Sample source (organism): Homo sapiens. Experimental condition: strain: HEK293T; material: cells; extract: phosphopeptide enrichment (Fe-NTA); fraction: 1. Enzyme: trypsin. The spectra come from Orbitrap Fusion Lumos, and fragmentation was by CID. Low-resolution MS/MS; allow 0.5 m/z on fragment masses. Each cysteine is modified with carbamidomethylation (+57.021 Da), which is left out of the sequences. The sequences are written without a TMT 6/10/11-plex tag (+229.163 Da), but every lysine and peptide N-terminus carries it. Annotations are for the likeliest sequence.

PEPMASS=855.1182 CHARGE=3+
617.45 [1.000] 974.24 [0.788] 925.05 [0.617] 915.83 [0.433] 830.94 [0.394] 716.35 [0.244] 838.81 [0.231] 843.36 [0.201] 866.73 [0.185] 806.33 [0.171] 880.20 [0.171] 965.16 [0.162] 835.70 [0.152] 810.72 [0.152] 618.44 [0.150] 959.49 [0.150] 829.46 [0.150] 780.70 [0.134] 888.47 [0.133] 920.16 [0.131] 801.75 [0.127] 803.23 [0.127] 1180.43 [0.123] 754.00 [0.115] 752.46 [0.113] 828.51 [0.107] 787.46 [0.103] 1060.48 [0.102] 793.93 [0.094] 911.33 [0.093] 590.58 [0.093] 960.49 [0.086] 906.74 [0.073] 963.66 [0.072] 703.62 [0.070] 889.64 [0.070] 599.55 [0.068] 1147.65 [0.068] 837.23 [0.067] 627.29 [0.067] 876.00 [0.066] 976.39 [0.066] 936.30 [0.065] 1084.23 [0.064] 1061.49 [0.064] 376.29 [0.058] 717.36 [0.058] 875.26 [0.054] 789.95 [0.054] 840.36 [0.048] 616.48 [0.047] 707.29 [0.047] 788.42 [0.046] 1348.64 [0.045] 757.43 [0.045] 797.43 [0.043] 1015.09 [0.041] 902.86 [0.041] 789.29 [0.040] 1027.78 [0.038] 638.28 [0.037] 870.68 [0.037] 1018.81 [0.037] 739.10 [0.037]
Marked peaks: y1 376.29; y4 617.45; y5 716.35; y6 787.46; y7 888.47; y8 959.49; y9 1060.48; y16++ 920.16; y17++ 963.66; y19++ 1027.78; y20++ 1084.23; b4 638.28; b7 936.30; b9 1180.43; b12++ 752.46; b13++ 803.23; b14++ 838.81; b17++ 974.24; b5-H3PO4 627.29; b5-H2O 707.29; b11-H2O 1348.64; b13-H3PO4++ 754.00; b13-H2O++ 793.93; b14-H2O++ 829.46; b15-H3PO4++ 840.36; b16-H3PO4++ 875.26; b16-H2O++ or b16-NH3++ 915.83; y4 isotope 618.44; y5 isotope 717.36; y6 isotope 788.42; y7 isotope 889.64; y8 isotope 960.49; y9 isotope 1061.49
Plausible peptides:
1. S[Phospho]IGASPNPFSVHTATAVPSGK (0.80)
2. SIGAS[Phospho]PNPFSVHTATAVPSGK (0.15)
The peaks do not settle the modification site.
Protein: DNA polymerase alpha catalytic subunit (POLA1, P09884)
Position in protein: 186-206
Taxon: Homo sapiens